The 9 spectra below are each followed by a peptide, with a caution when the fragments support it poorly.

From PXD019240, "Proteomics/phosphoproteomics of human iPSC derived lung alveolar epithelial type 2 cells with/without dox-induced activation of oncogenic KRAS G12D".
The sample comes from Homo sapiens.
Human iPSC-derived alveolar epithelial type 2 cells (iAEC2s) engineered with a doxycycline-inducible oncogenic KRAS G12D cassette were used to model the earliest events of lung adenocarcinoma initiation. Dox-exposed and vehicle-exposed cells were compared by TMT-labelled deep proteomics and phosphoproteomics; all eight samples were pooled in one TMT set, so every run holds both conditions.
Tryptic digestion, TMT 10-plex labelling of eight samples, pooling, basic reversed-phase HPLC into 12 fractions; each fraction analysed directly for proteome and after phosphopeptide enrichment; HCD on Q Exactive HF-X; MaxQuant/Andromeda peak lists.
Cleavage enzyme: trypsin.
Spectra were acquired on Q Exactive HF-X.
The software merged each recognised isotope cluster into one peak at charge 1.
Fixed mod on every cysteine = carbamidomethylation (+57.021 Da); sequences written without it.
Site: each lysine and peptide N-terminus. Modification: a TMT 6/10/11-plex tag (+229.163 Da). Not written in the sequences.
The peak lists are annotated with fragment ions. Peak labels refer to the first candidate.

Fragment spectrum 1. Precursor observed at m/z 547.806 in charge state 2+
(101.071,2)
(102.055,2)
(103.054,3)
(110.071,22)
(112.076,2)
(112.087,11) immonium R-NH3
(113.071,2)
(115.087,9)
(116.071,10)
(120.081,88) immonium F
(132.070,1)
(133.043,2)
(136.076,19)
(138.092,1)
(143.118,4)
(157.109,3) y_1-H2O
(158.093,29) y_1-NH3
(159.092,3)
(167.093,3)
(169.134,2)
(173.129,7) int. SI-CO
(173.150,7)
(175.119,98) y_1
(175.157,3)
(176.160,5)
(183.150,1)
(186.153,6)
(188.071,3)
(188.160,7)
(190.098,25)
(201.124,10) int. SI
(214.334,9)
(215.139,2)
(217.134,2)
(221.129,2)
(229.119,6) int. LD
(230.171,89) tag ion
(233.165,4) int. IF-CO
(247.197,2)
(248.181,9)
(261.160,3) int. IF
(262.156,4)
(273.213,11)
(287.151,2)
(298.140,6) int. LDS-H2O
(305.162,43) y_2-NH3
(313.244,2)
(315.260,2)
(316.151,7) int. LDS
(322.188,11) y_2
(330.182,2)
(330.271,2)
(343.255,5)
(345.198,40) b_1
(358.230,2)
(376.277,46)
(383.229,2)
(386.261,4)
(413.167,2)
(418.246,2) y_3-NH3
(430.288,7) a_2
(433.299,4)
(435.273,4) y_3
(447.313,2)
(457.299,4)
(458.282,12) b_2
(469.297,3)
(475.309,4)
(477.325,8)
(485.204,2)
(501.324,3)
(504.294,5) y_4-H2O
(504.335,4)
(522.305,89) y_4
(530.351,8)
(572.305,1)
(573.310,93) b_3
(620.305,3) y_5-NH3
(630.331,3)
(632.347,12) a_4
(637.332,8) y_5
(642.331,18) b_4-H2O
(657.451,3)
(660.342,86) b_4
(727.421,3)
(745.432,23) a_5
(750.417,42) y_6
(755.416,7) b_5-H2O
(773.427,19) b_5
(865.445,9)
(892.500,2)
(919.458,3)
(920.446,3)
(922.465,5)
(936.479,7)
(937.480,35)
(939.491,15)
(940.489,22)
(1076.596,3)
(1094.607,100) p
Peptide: DLDSIFR, highly likely
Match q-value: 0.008 | Species: Homo sapiens

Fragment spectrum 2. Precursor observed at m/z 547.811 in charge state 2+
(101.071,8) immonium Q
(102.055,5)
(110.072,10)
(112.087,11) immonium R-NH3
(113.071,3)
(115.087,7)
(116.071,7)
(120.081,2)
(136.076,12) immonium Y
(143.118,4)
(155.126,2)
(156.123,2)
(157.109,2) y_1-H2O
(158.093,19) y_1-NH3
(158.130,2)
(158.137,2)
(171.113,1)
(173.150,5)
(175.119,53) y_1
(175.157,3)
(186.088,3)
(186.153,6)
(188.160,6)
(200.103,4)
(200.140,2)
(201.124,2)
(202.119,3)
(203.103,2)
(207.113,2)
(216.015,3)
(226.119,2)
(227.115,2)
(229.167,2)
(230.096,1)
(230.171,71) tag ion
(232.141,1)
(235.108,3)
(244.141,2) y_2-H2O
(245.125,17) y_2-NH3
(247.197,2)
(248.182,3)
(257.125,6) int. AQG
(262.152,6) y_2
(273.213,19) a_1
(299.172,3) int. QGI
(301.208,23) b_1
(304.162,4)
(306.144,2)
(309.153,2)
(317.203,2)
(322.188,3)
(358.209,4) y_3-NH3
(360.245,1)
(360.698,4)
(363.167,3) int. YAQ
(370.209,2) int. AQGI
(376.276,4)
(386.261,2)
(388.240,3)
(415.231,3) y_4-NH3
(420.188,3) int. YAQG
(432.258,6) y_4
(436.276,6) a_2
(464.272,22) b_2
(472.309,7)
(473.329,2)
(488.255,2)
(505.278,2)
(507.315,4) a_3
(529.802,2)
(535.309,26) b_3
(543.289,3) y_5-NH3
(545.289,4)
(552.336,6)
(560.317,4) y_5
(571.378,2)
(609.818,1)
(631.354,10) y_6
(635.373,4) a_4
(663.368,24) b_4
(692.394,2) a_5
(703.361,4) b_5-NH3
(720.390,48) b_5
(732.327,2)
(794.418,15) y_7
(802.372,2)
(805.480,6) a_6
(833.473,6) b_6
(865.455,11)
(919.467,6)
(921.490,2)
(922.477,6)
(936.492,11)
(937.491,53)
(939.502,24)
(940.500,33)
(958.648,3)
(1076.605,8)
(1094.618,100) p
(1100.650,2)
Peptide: AYAQGISR, highly likely
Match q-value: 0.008 | Species: Homo sapiens

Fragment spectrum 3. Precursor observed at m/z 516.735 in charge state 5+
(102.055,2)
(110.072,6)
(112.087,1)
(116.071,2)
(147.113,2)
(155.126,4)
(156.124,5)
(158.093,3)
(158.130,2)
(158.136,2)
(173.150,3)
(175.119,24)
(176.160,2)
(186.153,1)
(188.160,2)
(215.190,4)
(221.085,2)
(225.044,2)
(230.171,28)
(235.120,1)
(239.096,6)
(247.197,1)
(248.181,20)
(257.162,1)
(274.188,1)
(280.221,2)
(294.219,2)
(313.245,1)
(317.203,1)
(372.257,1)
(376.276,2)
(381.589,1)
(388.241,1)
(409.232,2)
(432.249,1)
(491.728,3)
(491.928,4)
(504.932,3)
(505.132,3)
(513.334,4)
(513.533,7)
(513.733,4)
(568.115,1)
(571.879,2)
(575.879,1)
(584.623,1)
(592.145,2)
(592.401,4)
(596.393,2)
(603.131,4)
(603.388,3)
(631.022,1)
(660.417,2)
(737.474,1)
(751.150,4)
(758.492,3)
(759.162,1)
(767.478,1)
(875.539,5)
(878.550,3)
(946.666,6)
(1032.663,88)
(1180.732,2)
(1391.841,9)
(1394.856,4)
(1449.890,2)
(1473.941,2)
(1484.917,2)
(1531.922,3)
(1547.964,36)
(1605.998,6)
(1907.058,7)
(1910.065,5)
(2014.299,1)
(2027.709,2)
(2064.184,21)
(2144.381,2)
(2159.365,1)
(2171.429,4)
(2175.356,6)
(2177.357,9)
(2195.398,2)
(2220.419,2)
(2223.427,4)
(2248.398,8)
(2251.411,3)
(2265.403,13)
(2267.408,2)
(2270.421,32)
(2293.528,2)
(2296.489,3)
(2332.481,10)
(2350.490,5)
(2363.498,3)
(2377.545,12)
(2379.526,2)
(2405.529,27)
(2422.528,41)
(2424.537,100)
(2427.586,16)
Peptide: not identified

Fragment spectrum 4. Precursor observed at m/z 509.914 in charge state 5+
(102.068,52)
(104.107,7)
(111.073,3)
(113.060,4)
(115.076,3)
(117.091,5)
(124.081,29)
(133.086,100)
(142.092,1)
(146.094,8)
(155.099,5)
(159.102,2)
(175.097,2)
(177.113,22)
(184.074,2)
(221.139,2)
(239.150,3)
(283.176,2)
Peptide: unassigned

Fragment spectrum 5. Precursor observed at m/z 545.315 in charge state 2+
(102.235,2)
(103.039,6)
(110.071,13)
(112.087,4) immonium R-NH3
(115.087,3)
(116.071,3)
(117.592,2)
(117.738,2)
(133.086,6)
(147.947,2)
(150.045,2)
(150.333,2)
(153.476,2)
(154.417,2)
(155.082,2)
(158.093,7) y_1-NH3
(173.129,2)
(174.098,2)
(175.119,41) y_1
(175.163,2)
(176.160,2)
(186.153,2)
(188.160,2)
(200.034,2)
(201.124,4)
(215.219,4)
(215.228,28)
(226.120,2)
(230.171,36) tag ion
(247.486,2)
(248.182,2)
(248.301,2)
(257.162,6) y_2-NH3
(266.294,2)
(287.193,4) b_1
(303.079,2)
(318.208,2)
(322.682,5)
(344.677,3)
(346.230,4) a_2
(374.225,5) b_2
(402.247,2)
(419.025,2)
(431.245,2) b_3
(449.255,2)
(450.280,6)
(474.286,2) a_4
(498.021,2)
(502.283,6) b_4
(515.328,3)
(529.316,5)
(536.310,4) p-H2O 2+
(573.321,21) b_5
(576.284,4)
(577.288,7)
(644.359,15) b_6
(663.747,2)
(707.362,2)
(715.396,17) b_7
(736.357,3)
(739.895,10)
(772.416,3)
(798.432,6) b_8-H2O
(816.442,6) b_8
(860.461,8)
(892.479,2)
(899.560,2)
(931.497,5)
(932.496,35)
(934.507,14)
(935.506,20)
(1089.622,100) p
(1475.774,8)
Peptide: GSGAAAATVR, almost certain
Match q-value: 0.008 | Species: Homo sapiens

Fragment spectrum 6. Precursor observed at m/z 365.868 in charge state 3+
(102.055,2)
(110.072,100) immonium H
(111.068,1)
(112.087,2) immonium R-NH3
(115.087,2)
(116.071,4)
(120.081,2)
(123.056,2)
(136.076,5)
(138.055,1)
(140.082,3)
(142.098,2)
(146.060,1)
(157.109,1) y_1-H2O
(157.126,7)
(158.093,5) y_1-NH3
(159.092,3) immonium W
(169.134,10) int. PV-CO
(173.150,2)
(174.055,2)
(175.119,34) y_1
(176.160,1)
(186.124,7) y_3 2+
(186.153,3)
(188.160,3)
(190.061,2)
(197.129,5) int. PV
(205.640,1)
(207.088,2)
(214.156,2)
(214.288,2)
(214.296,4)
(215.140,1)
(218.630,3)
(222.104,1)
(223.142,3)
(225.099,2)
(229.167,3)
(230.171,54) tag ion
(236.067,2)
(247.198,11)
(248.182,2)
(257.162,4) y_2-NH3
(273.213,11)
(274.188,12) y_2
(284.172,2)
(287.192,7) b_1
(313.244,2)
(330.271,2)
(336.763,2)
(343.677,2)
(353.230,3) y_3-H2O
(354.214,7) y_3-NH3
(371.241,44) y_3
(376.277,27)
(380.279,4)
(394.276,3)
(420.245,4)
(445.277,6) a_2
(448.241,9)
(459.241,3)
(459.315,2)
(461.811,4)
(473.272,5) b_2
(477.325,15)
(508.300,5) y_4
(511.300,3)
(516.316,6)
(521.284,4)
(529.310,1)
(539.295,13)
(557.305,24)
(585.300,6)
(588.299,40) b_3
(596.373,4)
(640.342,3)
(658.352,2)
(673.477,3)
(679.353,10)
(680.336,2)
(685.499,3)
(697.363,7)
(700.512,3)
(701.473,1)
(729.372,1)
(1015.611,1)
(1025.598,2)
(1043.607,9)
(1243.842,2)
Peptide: GWDHPVR, highly likely
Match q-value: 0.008 | Species: Homo sapiens

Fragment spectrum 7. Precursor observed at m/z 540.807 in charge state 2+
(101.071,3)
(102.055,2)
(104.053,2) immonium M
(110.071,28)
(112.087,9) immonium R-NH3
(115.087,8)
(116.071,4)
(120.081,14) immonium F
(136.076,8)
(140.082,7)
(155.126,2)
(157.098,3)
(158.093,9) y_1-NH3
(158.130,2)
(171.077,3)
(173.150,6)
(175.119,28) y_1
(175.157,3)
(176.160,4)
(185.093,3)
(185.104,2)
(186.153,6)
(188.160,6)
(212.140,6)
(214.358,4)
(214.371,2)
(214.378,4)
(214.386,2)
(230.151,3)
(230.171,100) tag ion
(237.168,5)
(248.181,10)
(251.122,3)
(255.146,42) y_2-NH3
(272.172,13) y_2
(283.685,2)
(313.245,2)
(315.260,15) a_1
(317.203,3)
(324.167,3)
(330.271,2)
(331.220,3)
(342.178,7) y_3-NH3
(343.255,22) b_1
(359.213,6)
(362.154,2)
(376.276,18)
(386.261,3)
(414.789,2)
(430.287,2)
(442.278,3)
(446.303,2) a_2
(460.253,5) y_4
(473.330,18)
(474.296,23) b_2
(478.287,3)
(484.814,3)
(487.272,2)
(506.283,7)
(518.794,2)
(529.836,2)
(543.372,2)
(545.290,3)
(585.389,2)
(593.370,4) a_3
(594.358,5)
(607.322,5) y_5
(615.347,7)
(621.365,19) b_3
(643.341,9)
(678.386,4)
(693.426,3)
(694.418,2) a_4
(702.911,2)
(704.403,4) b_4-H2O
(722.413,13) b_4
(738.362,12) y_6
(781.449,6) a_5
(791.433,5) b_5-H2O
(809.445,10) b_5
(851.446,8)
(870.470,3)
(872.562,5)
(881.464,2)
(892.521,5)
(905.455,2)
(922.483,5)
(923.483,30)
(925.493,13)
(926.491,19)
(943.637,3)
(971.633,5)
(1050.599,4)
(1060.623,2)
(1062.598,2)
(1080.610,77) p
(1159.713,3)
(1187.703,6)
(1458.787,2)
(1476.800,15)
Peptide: LMFTSPR, more likely than not

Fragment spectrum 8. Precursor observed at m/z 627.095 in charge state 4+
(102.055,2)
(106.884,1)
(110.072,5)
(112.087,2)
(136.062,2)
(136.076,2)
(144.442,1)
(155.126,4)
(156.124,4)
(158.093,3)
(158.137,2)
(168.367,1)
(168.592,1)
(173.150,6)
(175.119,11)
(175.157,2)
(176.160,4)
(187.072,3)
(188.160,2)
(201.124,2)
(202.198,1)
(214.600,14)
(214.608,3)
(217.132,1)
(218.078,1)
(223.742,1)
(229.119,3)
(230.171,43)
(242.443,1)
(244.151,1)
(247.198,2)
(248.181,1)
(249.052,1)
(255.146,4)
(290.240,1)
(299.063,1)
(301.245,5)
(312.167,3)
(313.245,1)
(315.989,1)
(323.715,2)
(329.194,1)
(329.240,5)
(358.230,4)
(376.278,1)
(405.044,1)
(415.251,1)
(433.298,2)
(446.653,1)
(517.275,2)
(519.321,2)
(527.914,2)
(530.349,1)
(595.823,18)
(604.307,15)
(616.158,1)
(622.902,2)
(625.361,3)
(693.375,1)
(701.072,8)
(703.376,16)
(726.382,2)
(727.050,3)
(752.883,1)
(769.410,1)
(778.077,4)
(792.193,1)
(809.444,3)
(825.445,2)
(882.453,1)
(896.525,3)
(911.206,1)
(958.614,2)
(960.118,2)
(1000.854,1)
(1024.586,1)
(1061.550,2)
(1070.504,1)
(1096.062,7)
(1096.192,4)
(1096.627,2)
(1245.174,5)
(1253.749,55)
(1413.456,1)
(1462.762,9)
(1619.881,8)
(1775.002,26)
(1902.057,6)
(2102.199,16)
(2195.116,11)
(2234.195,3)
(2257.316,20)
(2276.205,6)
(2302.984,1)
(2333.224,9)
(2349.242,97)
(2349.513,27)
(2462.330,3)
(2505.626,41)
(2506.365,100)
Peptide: unknown

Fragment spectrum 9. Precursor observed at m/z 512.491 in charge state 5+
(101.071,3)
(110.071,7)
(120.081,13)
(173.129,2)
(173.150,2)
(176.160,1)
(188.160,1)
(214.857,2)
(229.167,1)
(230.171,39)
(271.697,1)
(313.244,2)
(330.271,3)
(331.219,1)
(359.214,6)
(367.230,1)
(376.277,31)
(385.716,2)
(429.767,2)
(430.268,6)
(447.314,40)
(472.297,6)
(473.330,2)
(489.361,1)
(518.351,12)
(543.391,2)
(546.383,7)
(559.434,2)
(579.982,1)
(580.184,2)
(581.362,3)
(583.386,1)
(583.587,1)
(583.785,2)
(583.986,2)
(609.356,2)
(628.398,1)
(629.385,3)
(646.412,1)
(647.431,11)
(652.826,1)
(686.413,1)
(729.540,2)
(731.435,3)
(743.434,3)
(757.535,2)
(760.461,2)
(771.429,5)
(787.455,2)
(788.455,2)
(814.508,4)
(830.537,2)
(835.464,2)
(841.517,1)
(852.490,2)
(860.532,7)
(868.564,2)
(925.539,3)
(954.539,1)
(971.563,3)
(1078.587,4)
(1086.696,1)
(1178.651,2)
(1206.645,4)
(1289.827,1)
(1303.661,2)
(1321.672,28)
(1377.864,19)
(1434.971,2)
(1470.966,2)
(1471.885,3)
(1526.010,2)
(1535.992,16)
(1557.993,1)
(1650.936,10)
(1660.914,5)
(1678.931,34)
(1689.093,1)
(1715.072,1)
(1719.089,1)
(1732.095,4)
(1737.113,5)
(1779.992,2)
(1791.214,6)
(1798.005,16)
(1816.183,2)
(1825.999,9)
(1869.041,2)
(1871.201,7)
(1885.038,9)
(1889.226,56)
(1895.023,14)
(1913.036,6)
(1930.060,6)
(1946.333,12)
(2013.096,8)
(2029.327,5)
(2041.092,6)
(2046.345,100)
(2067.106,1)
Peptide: unidentified